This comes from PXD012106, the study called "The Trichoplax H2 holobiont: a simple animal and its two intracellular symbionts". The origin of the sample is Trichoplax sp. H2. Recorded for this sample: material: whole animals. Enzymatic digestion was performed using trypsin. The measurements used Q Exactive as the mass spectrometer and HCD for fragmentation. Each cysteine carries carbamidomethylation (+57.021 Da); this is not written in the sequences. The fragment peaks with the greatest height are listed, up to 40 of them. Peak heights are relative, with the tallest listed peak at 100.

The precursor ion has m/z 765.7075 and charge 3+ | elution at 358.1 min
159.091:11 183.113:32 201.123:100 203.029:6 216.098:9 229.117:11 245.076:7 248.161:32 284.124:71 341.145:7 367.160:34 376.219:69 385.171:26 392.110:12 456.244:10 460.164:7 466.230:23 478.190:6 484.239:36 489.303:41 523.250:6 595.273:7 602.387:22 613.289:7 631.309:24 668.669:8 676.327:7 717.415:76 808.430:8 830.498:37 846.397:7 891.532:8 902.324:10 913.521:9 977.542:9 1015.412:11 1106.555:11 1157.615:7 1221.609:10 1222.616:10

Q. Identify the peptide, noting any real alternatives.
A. EVPADTVFSQDEM[Oxidation]IDIIGATK (near certain)

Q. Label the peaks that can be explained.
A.
m/z 201.123: a2+
m/z 216.098: int. SQ
m/z 229.117: b2+
m/z 245.076: int. DE
m/z 248.161: y2+
m/z 284.124: int. PAD
m/z 376.219: y4+
m/z 385.171: int. PADT
m/z 392.110: int. DEM[Oxidation]
m/z 460.164: int. SQDE
m/z 478.190: int. FSQD
m/z 484.239: int. PADTV
m/z 489.303: y5+
m/z 595.273: b6-H2O+
m/z 602.387: y6+
m/z 613.289: b6+
m/z 631.309: int. PADTVF
m/z 717.415: y7+
m/z 830.498: y8+
m/z 977.542: y9+
m/z 1221.609: y11+
m/z 1222.616: y11+ isotope

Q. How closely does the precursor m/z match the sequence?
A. Error +0.8 ppm vs. calculated m/z 765.7069.

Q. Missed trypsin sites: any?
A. No, none.

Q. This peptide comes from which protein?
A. 60S ribosomal protein L3 (TRIADDRAFT_63703, B3RMI6, Trichoplax adhaerens), residues 210 to 230.

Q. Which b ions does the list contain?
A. b2 and b6.